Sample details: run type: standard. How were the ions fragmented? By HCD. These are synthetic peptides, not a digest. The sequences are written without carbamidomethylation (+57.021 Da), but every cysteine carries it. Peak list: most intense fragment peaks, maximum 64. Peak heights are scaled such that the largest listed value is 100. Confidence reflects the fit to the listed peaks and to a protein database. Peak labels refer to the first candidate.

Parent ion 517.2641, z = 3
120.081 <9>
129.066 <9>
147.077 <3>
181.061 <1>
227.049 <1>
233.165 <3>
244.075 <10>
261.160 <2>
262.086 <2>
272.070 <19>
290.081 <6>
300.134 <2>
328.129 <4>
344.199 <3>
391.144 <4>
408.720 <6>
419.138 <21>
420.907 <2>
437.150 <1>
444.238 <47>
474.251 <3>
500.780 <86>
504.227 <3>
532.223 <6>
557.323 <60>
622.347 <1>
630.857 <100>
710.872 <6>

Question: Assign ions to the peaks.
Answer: [(344.199, "y5++"), (408.720, "y6++"), (444.238, "y7++"), (500.780, "y8++"), (557.323, "y9++"), (630.857, "y10++"), (420.907, "y10+++"), (710.872, "y11++"), (474.251, "y11+++"), (290.081, "b2"), (437.150, "b3"), (622.347, "y10-NH3++"), (272.070, "b2-H2O"), (419.138, "b3-H2O"), (532.223, "b4-H2O"), (262.086, "a2"), (233.165, "internal FL-CO"), (261.160, "internal FL"), (120.081, "Imm-F")]

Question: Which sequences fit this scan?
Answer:
#1 ECFLLAELENRR: 99%